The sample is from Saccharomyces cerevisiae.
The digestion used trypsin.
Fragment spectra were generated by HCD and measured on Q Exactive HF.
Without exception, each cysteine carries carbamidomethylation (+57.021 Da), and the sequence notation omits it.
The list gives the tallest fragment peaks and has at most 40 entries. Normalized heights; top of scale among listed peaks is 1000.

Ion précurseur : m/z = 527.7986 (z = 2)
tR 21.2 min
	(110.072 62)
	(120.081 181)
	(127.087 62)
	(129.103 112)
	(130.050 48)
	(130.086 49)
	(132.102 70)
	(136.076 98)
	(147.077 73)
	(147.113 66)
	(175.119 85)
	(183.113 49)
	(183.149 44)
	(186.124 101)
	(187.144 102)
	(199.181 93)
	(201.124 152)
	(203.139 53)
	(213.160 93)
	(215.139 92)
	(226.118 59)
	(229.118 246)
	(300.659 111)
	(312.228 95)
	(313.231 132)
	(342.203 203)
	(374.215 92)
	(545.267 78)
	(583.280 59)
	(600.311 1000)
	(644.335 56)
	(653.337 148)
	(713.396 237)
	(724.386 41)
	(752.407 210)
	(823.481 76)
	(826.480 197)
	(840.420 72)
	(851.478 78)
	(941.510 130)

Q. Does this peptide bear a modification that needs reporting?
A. No reportable modification.

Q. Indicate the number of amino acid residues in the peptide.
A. It contains 9 residues.

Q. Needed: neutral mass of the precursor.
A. First m/z − 1.00728, then × 2: 1053.583 Da.

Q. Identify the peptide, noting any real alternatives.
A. {"IDILPEAQR": 0.99}

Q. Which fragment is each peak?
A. 175.119 y1 | 374.215 y3 | 600.311 y5 | 300.659 y5^2 | 713.396 y6 | 826.480 y7 | 941.510 y8 | 229.118 b2 | 342.203 b3 | 583.280 y5-17 | 201.124 a2

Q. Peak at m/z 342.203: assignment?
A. Peak m/z 342.203 -> b3: the first 3 residues (IDI), charge 1+.

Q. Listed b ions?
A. b2 and b3.